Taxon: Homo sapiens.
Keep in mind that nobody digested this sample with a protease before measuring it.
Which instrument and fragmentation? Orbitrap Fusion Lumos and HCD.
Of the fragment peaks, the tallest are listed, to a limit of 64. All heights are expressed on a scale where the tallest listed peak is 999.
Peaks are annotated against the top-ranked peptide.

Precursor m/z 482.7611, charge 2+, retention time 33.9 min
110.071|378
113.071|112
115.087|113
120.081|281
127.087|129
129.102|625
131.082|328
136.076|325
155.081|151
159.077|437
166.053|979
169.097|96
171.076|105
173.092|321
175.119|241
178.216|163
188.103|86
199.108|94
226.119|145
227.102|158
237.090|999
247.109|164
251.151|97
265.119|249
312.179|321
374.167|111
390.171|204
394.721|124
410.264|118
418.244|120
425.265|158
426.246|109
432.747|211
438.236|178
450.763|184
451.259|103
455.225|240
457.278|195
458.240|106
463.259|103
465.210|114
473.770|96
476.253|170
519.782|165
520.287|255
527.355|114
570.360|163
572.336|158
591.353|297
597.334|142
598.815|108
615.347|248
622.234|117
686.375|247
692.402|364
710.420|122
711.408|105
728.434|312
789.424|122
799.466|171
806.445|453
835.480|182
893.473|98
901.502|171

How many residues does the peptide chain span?
9 residues long.

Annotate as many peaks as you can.
ion	m/z
y1 +M(ox)	166.053
y2 +A	237.090
y4 +LI	463.259
y5 +K	591.353
y6 +T	692.402
y7 +N	806.445
y8 +S	893.473
b2 +AS	159.077
b4 +NT	374.167
b6 +KL	615.347
b7 +I	728.434
b8 +A	799.466
y2-CH4SO	173.092
y5-CH4SO	527.355
y7-NH3	789.424
y7-H2O²⁺	394.721
y8-H2O²⁺	438.236
b6-H2O	597.334
b7-H2O	710.420
b7-NH3	711.408
a2	131.082
precursor-CH4SO²⁺	450.763
internal-NTKL	457.278

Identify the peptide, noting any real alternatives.
ASNTKLIAM(ox)
Certainty: almost certain

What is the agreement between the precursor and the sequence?
The calculated m/z equals 482.7602; accordingly, the error equals +1.8 ppm.